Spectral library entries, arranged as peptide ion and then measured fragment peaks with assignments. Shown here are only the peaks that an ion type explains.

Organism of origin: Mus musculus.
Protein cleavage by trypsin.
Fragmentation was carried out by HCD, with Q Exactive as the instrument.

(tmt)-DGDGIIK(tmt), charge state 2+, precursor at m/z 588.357
230.17: 999 [intact tag]
345.20: 113 [b1]
374.22: 18 [a2]
376.28: 358 [y1]
402.22: 31 [b2]
489.36: 123 [y2]
517.25: 294 [b3]
574.27: 127 [b4]
579.35: 21 [precursor-18^2]
602.44: 19 [y3]
659.36: 101 [a5]
659.47: 178 [y4]
687.35: 145 [b5]
800.44: 60 [b6]
831.51: 49 [y6]
Posterior probability: 0.99

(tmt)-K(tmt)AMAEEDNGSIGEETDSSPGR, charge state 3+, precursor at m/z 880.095
102.06: 52 [imm E]
158.09: 78 [y1-17]
175.12: 272 [y1]
187.07: 82 [int(GE)]
230.17: 500 [intact tag]
294.22: 156 [b1^2]
312.17: 265 [y3-17]
329.19: 288 [y3]
329.74: 266 [b2^2]
395.26: 399 [b3^2]
416.23: 105 [y4]
430.78: 238 [b4^2]
485.25: 86 [y5-18]
495.30: 506 [b5^2]
503.26: 999 [y5]
559.82: 244 [b6^2]
587.43: 200 [b1]
608.33: 67 [b7-18^2]
617.33: 984 [b7^2]
618.28: 124 [y6]
658.47: 108 [b2]
665.84: 86 [b8-17^2]
666.34: 95 [b8-17^2 M+1]
674.35: 294 [b8^2]
702.86: 376 [b9^2]
719.33: 249 [y7]
737.37: 432 [b10-18^2]
746.38: 192 [b10^2]
789.50: 100 [b3]
794.41: 52 [b11-17^2]
830.36: 78 [y8-18]
848.37: 187 [y8]
860.55: 53 [b4]
874.42: 68 [precursor-17^3]
977.42: 68 [y9]
989.59: 107 [b5]
1016.43: 85 [y10-18]
1034.44: 629 [y10]
1147.53: 135 [y11]
1234.56: 59 [y12]
1291.57: 78 [y13]
1405.62: 73 [y14]
Posterior probability: 0.99

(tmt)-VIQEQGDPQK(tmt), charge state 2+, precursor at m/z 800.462
230.17: 999 [intact tag]
301.24: 253 [a1]
329.24: 470 [b1]
376.28: 453 [y1]
414.33: 49 [a2]
442.32: 250 [b2]
487.31: 26 [y2-17]
504.33: 65 [y2]
542.39: 28 [a3]
570.39: 137 [b3]
583.38: 34 [y3-18]
601.39: 997 [y3]
671.43: 42 [a4]
699.42: 111 [b4]
773.43: 37 [y5]
827.48: 59 [b5]
982.50: 36 [b7-17]
999.53: 318 [b7]
1030.54: 25 [y7]
1141.57: 27 [y8-17]
Posterior probability: 0.99